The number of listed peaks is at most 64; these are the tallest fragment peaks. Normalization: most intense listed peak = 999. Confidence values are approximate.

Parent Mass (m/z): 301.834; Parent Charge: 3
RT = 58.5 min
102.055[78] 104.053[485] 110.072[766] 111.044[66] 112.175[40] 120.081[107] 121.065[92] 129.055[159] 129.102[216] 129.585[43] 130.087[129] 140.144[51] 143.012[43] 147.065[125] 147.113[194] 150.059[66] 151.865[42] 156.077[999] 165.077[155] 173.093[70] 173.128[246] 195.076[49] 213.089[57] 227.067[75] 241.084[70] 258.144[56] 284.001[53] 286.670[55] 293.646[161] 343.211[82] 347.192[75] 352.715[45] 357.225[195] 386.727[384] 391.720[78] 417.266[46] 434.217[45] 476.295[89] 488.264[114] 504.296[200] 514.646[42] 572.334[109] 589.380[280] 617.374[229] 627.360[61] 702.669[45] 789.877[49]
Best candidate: MSIRFLH
How sure: 0.99
PTMs: none; Calculated mass: 902.4796 Da; Explained intensity: 51%; Bonds covered: 5 of 6; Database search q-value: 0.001; Protein's organism: Mus musculus; Measured neutral mass: 902.480 Da
Fragment ions: y1 = 156.077; immonium H = 110.072; immonium M = 104.053; y6^2 = 386.727; int. SIRF = 504.296; int. SIR = 357.225; b4 = 488.264; y4 = 572.334; immonium F = 120.081; y5^2 = 343.211; y4^2 = 286.670

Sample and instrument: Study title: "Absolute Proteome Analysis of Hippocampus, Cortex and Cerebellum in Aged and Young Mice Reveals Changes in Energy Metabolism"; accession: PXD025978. Species: Mus musculus. Sample details: strain: C57BL/10J; extract: SDS lysate, MED FASP LysC and trypsin digest. Cleaved with trypsin. Mass spectrometer: Q Exactive HF. Fragmentation method: HCD.